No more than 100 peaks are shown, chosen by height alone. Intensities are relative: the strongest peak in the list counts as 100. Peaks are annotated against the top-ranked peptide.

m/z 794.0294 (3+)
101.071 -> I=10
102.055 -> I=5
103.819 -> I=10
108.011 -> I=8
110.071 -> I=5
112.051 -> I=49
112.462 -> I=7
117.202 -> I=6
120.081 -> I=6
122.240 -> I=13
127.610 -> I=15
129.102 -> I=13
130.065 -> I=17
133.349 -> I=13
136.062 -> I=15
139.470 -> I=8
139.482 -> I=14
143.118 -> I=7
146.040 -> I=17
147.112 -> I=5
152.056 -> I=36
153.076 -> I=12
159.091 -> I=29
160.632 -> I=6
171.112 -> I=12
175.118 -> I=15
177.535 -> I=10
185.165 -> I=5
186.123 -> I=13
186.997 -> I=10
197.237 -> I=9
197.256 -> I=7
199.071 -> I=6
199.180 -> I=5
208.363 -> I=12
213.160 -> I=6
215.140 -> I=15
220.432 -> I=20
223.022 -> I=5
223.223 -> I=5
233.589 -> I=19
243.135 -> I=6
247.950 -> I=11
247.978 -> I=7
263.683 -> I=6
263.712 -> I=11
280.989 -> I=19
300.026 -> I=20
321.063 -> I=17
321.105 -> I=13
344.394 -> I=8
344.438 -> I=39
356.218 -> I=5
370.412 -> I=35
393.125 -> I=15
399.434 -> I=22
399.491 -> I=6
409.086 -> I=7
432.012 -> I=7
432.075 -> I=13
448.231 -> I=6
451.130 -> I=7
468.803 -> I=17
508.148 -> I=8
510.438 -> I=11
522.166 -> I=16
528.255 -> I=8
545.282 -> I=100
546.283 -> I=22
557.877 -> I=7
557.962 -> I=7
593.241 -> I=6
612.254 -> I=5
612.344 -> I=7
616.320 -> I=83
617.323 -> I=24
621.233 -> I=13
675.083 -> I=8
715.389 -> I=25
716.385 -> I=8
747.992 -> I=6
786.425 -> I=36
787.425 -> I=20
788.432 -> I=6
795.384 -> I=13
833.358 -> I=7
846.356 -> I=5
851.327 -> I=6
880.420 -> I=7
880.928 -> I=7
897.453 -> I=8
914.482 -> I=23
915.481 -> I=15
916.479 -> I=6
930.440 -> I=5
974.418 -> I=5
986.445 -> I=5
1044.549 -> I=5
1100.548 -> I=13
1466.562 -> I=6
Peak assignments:
175.118  y(1)
448.231  y(3)
545.282  y(4)
616.320  y(5)
715.389  y(6)
786.425  y(7)
914.482  y(8)
1100.548  y(9)
880.420  y(15)^2+
171.112  b(2)
393.125  b(3)
522.166  b(4)
621.233  b(5)
851.327  b(7)
833.358  b(14)^2+
528.255  y(4)-NH3
897.453  y(8)-NH3
143.118  a(2)
593.241  a(5)
409.086  internal GC(cys)E
451.130  internal C(cys)EV
508.148  internal GC(cys)EV
101.071  Imm-Q
102.055  Imm-E
159.091  Imm-W
546.283  y(4) M+1
617.323  y(5) M+1
787.425  y(7) M+1
788.432  y(7) M+2
880.928  y(15)^2+ M+1
915.481  y(8) M+1
916.479  y(8) M+2
Candidates, best first:
  LGC(cys)EVTEGKDEWQAVAPSWR, highly likely, 90%
Modified residues: cysteinylation on C3 | Elemental formula: C102H154N28O34S2 | Calculated mass: 2379.0624 Da | Precursor mass error: +1.7 ppm | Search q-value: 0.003 | Neutral mass: 2379.066 Da

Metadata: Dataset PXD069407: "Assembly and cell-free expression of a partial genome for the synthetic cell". Recorded for this sample: material: cell-free expression reaction (PURE system); time: 16 h at 37 °C; extract: tryptic digest. Proteolysis: trypsin. MS/MS acquired on Q Exactive.